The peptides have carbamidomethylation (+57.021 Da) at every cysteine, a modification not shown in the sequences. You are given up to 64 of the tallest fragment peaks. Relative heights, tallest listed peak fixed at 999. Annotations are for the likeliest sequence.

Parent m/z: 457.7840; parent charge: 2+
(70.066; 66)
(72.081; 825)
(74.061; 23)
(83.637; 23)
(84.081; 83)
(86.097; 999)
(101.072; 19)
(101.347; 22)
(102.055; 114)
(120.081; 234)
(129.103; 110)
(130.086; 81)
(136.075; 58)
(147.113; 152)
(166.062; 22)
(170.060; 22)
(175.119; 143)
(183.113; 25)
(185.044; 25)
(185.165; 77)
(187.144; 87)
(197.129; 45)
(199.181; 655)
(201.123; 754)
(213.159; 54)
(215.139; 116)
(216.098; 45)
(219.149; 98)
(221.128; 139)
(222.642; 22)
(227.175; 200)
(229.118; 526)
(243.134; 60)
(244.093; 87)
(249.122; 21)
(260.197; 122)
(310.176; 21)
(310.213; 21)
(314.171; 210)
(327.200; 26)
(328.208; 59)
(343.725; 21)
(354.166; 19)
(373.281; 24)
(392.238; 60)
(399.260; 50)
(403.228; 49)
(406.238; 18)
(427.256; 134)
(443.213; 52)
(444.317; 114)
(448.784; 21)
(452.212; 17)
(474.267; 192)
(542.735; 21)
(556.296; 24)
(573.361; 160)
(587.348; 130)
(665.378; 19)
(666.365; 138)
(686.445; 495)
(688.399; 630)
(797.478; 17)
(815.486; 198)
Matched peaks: 147.113 y1+ | 260.197 y2+ | 373.281 y3+ | 444.317 y4+ | 573.361 y5+ | 686.445 y6+ | 343.725 y6++ | 815.486 y7+ | 229.118 b2+ | 129.103 y1-H2O+ | 130.086 y1-NH3+ | 797.478 y7-H2O+ | 201.123 a2+ | 199.181 internal LI-CO | 215.139 internal EI-CO | 227.175 internal LI | 243.134 internal EI | 314.171 internal IEA | 427.256 internal IEAL | 443.213 internal EIEA | 72.081 imm V | 84.081 imm K-NH3 | 86.097 imm L/I | 102.055 imm E
Top candidate: VEIEALIK, probability 0.90
Modifications: none
Monoisotopic mass: 913.5484 Da
Error: +5.5 ppm
Order taken from the database: none

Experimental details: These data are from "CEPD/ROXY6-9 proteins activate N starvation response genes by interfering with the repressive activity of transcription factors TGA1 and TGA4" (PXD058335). The sample material stems from Arabidopsis thaliana. Experimental condition: strain: Col-0; material: root; treatment: biotin 150 µM, 1 h; extract: streptavidin pull-down of biotinylated proteins. Peptides were produced with trypsin as the protease. Which instrument? Q Exactive HF. Peaks come from MaxQuant's processed lists, in which most multiply charged fragments are given as 1+.